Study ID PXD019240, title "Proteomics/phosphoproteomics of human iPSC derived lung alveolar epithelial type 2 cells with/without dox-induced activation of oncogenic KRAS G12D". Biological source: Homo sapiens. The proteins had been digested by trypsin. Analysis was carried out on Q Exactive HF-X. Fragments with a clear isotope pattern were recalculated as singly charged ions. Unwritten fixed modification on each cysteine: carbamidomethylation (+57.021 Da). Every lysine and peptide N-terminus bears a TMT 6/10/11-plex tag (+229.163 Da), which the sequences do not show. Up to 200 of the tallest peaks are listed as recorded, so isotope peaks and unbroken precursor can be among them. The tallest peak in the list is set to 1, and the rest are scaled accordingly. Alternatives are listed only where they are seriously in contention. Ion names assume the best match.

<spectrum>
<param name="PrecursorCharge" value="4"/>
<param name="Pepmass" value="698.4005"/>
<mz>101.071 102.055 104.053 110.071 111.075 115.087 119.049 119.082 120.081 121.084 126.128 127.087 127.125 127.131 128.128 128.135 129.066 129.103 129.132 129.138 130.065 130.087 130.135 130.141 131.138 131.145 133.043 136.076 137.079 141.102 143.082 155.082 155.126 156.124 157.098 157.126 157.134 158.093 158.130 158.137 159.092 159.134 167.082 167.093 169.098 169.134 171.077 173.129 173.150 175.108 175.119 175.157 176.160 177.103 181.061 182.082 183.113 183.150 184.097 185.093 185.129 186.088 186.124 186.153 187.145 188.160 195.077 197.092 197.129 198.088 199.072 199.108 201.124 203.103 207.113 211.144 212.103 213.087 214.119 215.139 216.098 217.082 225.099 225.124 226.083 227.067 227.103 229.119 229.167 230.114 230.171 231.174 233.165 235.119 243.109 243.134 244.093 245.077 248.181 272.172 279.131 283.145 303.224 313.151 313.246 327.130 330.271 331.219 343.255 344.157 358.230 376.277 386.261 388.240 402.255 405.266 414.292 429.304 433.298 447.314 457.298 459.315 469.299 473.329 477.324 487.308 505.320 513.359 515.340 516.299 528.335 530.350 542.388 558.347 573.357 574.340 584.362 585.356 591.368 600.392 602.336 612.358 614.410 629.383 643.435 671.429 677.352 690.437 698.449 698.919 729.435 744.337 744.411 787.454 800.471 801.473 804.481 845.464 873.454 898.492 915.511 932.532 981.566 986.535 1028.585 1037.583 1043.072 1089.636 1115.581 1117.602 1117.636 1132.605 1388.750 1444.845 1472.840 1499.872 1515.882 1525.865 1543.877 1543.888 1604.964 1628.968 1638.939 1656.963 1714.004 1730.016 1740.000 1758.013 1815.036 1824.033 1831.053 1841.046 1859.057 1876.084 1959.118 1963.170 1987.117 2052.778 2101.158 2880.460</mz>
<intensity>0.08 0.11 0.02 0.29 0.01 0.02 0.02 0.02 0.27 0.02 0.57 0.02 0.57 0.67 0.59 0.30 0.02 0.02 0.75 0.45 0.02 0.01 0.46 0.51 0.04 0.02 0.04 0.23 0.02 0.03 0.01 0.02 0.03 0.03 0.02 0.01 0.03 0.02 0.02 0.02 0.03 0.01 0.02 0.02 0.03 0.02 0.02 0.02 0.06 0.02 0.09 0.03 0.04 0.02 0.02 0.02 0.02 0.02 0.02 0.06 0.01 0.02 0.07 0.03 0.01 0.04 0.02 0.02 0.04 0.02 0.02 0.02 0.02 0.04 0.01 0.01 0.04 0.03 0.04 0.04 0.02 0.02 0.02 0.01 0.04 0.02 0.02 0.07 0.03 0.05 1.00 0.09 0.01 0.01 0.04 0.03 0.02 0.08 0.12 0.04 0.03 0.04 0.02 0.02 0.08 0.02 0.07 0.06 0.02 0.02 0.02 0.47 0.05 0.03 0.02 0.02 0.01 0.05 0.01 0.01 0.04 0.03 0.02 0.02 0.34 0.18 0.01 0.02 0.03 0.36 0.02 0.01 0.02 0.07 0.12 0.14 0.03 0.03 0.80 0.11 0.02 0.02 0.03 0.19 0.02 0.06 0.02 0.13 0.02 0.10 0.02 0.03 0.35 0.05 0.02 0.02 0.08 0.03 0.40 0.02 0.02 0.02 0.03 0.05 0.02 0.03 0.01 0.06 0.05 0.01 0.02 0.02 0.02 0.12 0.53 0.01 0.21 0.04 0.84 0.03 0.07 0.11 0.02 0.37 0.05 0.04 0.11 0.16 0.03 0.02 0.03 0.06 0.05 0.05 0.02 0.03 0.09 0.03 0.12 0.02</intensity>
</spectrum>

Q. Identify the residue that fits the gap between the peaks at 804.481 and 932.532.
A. The residue matching the gap of 128.051 is glutamine (Q), residue mass 128.059.

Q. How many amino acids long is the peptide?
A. Residue count: 19.

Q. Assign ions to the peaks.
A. y1 at 376.277; y2 at 477.324; y3 at 591.368; y4 at 690.437; y5 at 804.481; y6 at 932.532; b1 at 331.219; b2 at 388.240; b3 at 516.299; b4 at 629.383; b5 at 744.411; b6 at 873.454; b7 at 986.535; b8 at 1115.581; b9 at 1472.840; b10 at 1543.877; b11 at 1656.963; b12 at 1758.013; b13 at 1859.057; b14 at 1987.117; b15 at 2101.158; y2-18 at 459.315; y3-18 at 573.357; y3-17 at 574.340; y5-17 at 787.454; y6-17 at 915.511; y8-17 at 1117.602; b4-17 at 612.358; b10-18 at 1525.865; b11-18 at 1638.939; b12-18 at 1740.000; b13-18 at 1841.046; a1 at 303.224; a6 at 845.464; a9 at 1444.845; a10 at 1515.882; a11 at 1628.968; a12 at 1730.016; a13 at 1831.053; a14 at 1959.118; int. AI-28 at 157.134; int. GQ-28 at 158.093; int. TT-28 at 175.108; int. TT-18 at 185.093; int. AI at 185.129; int. GQ at 186.088; int. NV-28 at 186.124; int. IT-28 at 187.145; int. IT-18 at 197.129; int. NT-18 at 198.088; int. LD-28 at 201.124; int. TT at 203.103; int. TQ-18 at 212.103; int. NV at 214.119; int. IT at 215.139; int. NT at 216.098; int. DE-28 at 217.082; int. EL-18 at 225.124; int. DE-18 at 227.067; int. LD at 229.119; int. TQ at 230.114; int. QN at 243.109; int. EL at 243.134; int. DE at 245.077; int. TQN at 344.157; int. KA at 429.304; int. EK-18 at 469.299; int. EK at 487.308; int. KAI at 542.388; int. EKA at 558.347; int. LEK at 600.392; int. KAIT at 643.435; int. LEKA at 671.429; int. ELEK at 729.435; imm Q at 101.071; imm E at 102.055; whole tag at 230.171; reporter ion at 126.128; reporter ion at 127.125; reporter ion at 127.131; reporter ion at 128.128; reporter ion at 128.135; reporter ion at 129.132; reporter ion at 129.138; reporter ion at 130.135; reporter ion at 130.141; reporter ion at 131.138; reporter ion at 131.145; whole tag isotope at 231.174

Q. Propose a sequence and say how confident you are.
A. TGQLDELEKAITTQNVNTK [0.99]

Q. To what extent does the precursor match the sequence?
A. Theory gives m/z 698.4009; the error is then -0.5 ppm.

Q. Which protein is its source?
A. Mothers against decapentaplegic homolog 3 (SMAD3, P84022), residues 45 to 63.

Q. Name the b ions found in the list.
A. b1, b2, b3, b4, b5, b6, b7, b8, b9, b10, b11, b12, b13, b14 and b15.

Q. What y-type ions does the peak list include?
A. y1, y2, y3, y4, y5 and y6.